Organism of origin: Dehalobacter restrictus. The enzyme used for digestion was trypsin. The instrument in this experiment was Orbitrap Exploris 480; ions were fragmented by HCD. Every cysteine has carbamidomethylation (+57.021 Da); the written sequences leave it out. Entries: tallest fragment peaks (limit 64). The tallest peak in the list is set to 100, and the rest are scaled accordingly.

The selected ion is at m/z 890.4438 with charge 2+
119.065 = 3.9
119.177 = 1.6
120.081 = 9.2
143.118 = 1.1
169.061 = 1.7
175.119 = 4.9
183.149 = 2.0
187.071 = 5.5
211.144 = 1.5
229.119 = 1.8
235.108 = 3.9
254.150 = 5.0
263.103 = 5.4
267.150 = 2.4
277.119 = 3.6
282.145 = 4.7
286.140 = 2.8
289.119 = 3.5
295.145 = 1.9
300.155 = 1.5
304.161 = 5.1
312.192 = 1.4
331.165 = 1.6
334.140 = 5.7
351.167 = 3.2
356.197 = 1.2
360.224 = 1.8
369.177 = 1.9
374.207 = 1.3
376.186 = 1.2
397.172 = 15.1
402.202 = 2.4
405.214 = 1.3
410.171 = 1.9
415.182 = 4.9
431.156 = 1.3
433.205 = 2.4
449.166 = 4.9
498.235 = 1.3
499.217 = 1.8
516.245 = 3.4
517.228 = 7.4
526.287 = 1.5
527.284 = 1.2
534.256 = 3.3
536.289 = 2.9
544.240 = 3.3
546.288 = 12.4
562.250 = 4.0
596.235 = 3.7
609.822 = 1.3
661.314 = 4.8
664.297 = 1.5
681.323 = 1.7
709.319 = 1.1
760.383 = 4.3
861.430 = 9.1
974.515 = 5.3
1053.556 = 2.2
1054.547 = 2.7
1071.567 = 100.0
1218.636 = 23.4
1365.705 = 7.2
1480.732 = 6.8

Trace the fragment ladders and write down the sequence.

The 2+ precursor ion, m/z 890.4438, has neutral mass 1778.873 Da.

Starting from water plus a proton (19.018), the y series reads from the C-terminus:
y1 175.119: +156.101 = R
y2 304.161: +129.042 = E
y3 433.205: +129.044 = E
y4 546.288: +113.083 = L/I
y5 661.314: +115.026 = D
y6 760.383: +99.069 = V
y7 861.430: +101.047 = T
y8 974.515: +113.085 = L/I
y9 1071.567: +97.052 = P
y10 1218.636: +147.069 = F
y11 1365.705: +147.069 = F
y12 1480.732: +115.027 = D
MH+ exceeds the last y ion by 299.15, corresponding to a gap, perhaps L/I + W

b ions read from the N-terminal end; the starting point is a proton (1.007):
b ion 187.071: +186.064 = a gap, perhaps W, or A + D, or E + G
b ion 300.155: +113.084 = L/I
b ion 415.182: +115.027 = D
b ion 562.250: +147.068 = F
b ion 709.319: +147.069 = F

Sequence with mass gaps: <186.064>LDFFPLTVDLEER. L is written for L/I.

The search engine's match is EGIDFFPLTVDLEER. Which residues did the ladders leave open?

Gap 186.064 -> EG (186.064)
Calculated mass 1778.873 Da; observed 1778.873 Da.

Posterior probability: 99%
Assignments: 120.081 is immonium F, 169.061 is b2-H2O, 175.119 is y1, 183.149 is internal PL-CO, 187.071 is b2, 211.144 is internal PL, 229.119 is internal ID, 235.108 is internal DF-CO, 263.103 is internal DF, 267.150 is internal FF-CO, 282.145 is b3-H2O, 286.140 is internal GID, 295.145 is internal FF, 300.155 is b3, 304.161 is y2, 312.192 is internal PLT, 376.186 is internal IDF, 397.172 is b4-H2O, 410.171 is internal DFF, 415.182 is b4, 433.205 is y3, 526.287 is internal PLTVD, 527.284 is y9-H2O²⁺, 534.256 is a5, 536.289 is y9²⁺, 544.240 is b5-H2O, 546.288 is y4, 562.250 is b5, 609.822 is y10²⁺, 661.314 is y5, 681.323 is a6, 709.319 is b6, 760.383 is y6, 861.430 is y7, 974.515 is y8, 1053.556 is y9-H2O, 1054.547 is y9-NH3, 1071.567 is y9, 1218.636 is y10, 1365.705 is y11, 1480.732 is y12